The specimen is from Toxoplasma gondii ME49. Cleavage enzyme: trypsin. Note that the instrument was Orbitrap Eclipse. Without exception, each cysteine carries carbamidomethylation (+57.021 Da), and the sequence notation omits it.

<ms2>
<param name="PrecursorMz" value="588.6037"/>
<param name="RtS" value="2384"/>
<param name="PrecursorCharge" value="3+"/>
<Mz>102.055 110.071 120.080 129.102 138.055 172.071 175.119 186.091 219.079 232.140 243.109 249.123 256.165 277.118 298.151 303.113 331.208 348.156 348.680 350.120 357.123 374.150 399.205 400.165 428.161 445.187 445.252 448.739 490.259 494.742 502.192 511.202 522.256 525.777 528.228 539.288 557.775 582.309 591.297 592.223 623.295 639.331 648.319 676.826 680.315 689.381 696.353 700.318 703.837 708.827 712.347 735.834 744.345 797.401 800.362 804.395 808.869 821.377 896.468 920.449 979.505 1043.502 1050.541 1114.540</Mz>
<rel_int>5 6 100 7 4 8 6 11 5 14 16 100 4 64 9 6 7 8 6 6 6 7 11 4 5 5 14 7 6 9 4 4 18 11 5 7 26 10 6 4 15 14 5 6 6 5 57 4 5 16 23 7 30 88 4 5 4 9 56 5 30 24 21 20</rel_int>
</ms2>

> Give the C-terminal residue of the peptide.
Arginine, written R.

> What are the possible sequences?
1. FEAGNMAM[Oxidation]VTGGHNVGR - 0.99

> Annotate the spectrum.
y1	175.119
y2	232.140
y3	331.208
y4	445.252
y5	582.309
y6	639.331
y7	696.353
y7²⁺	348.680
y8	797.401
y8²⁺	399.205
y9	896.468
y9²⁺	448.739
y10	1043.502
y10²⁺	522.256
y11	1114.540
y11²⁺	557.775
y12²⁺	623.295
y13²⁺	680.315
y14²⁺	708.827
y15²⁺	744.345
y16²⁺	808.869
b2	277.118
b3	348.156
y10-CH4SO	979.505
y10-CH4SO²⁺	490.259
y11-CH4SO	1050.541
y11-CH4SO²⁺	525.777
y12-CH4SO²⁺	591.297
y13-CH4SO²⁺	648.319
y14-CH4SO²⁺	676.826
y14-NH3²⁺	700.318
y15-CH4SO²⁺	712.347
y15-NH3²⁺	735.834
b5-NH3	502.192
a2	249.123
int GN	172.071
int AM[Oxidation]	219.079
int AGN	243.109
int GNM	303.113
int MAM[Oxidation]	350.120
int AGNM	374.150
E immonium	102.055
H immonium	110.071
F immonium	120.080

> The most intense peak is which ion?
m/z 249.123 is assigned as a2, that is, the first 2 residues (FE), charge 1+, minus CO.